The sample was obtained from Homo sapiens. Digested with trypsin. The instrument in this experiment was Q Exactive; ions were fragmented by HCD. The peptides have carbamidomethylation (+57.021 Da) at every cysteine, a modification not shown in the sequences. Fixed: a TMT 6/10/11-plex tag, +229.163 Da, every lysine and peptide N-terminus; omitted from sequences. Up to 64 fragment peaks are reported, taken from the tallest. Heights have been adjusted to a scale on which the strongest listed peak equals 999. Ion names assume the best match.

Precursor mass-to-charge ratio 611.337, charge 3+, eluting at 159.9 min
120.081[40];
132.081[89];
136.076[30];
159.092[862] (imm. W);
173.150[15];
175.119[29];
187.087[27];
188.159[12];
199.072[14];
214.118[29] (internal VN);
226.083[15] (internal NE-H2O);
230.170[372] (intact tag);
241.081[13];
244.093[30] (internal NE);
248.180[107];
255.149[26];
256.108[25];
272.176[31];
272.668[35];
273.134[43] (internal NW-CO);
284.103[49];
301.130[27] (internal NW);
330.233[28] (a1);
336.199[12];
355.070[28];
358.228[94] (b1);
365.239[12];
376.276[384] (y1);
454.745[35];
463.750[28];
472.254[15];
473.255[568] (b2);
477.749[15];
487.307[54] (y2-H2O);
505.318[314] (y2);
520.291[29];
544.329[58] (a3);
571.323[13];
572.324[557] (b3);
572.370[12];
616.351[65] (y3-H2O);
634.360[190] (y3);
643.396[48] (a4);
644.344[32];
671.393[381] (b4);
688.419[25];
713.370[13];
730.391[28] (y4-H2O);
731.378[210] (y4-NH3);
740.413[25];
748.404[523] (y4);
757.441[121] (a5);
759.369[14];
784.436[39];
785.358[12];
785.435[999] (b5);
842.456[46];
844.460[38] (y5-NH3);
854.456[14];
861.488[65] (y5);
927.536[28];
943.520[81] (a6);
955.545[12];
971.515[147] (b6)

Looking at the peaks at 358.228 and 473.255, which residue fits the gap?
gap=115.027; residue=aspartate (D); residue mass=115.027

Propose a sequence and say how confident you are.
QDVVNWLNEEK, probability 99%

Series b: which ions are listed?
b1, b2, b3, b4, b5 and b6.

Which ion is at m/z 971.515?
The peak at m/z 971.515 is assigned to b6, which represents the first 6 residues (QDVVNW), charge 1+.

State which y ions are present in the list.
y1, y2, y3, y4 and y5.

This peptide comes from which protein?
Serine/threonine-protein phosphatase 6 regulatory subunit 1 (PPP6R1, Q9UPN7), residues 180 to 190.